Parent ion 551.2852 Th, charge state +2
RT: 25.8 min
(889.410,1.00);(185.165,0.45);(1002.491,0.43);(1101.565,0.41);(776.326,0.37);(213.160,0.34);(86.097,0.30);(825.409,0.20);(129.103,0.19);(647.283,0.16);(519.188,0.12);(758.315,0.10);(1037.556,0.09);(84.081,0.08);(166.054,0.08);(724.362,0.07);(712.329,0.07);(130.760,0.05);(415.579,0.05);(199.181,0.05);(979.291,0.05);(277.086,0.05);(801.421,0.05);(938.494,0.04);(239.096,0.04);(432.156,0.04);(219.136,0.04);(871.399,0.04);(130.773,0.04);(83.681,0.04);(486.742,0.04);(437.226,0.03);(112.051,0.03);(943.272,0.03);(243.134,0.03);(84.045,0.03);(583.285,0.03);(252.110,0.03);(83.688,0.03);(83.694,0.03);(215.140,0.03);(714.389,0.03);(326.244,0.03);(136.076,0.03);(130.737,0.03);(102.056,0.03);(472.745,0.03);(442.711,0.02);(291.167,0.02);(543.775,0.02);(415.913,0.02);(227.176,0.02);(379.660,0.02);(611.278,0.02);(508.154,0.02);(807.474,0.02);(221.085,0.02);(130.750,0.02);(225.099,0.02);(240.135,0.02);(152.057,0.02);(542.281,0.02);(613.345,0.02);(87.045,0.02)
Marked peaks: 166.054 [y1 +M(+15.99)] | 432.156 [y3 +HE] | 519.188 [y4 +S] | 647.283 [y5 +K] | 776.326 [y6 +E] | 889.410 [y7 +I] | 1002.491 [y8 +L] | 213.160 [b2 +VL] | 326.244 [b3 +I] | 807.474 [b7] | 277.086 [y2-H2O] | 583.285 [y5-CH4SO] | 712.329 [y6-CH4SO] | 758.315 [y6-H2O] | 379.660 [y6-H2O^2+] | 825.409 [y7-CH4SO] | 871.399 [y7-H2O] | 938.494 [y8-CH4SO] | 185.165 [a2] | 542.281 [prec-H2O^2+] | 1101.565 [prec] | 199.181 [internal LI-CO] | 215.140 [internal IE-CO] | 225.099 [internal SH] | 227.176 [internal LI] | 243.134 [internal IE] | 84.045 [immonium E-H2O] | 84.081 [immonium K-NH3] | 86.097 [immonium L/I] | 102.056 [immonium E]
Match: VLIEKSHEM(+15.99)
ID confidence: 0.99
Modified residues: oxidation on M9; Intensity explained: 78%; Protein match: Uveal autoantigen with coiled-coil domains and ankyrin repeats (UACA, Q9BZF9); Protein's organism: Homo sapiens; Residues whose order the peaks leave open: none

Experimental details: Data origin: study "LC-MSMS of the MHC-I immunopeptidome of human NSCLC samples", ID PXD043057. Sampled organism(s): Homo sapiens. Conditions of this sample: material: lung tumor tissue; clinical group: non-small cell lung carcinoma; extract: MHC class I immunoprecipitation (W6/32), eluted peptides. Digestion protocol: none (no protease). Acquisition instrument: orbitrap.